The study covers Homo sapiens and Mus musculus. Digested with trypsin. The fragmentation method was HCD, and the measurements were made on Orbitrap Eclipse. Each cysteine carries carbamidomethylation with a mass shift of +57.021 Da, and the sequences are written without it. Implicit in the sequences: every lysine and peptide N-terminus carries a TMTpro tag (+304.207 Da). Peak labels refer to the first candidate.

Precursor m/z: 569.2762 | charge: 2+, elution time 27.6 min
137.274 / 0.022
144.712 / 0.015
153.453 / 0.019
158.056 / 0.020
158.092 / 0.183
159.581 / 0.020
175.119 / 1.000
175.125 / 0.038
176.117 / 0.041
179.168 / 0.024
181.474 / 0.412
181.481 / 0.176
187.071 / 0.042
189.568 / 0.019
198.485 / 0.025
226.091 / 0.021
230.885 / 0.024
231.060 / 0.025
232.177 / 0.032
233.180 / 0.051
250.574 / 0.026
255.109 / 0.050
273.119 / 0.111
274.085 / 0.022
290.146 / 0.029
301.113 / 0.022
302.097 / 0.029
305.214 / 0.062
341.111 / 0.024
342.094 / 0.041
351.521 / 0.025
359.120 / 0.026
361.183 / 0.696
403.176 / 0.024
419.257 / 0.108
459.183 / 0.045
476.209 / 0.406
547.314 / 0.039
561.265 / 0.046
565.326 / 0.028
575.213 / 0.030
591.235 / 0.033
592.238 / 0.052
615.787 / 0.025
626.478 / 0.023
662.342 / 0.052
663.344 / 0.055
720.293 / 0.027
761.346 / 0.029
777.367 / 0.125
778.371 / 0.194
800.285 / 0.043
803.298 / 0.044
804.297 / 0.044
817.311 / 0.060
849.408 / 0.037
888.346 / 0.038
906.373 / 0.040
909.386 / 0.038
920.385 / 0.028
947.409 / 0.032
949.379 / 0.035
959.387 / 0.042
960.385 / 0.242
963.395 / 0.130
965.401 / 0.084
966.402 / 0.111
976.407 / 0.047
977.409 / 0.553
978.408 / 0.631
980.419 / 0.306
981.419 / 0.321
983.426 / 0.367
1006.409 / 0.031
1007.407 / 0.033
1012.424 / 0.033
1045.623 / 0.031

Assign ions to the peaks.
175.119 is y1 +R, 290.146 is y2 +D, 361.183 is y3 +A, 476.209 is y4 +D, 591.235 is y5 +D, 419.257 is b1 +N, 547.314 is b2 +Q, 662.342 is b3 +D, 777.367 is b4 +D, 158.092 is y1-NH3, 273.119 is y2-NH3, 459.183 is y4-NH3, 302.097 is int. DDA, 359.120 is int. QDD, 305.214 is cleaved tag

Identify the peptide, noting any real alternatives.
NQDDADR
Probability correct: 99%
Next best: nothing close

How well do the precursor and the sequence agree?
The computed m/z is 569.2764; the error is therefore -0.4 ppm.